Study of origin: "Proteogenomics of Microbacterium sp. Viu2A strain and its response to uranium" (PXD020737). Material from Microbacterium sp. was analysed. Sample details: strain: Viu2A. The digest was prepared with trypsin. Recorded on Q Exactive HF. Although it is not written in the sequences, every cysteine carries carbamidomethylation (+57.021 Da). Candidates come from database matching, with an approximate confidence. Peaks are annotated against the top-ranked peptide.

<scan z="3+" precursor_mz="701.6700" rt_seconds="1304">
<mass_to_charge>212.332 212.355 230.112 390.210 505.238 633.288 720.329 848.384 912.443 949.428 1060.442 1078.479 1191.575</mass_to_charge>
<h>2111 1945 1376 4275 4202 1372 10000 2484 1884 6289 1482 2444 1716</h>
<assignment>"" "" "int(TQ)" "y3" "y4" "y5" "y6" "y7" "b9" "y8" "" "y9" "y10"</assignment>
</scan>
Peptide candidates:
1) ATKPAEGEQLETQSQDSQR (prob. 90%)
Modified residues: none
Elemental formula: C84H139N27O36
Monoisotopic mass: 2101.9876 Da
Mass error: +0.3 ppm
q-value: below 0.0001
Order not fixed by the main ion series: A1-Q9, S17-R19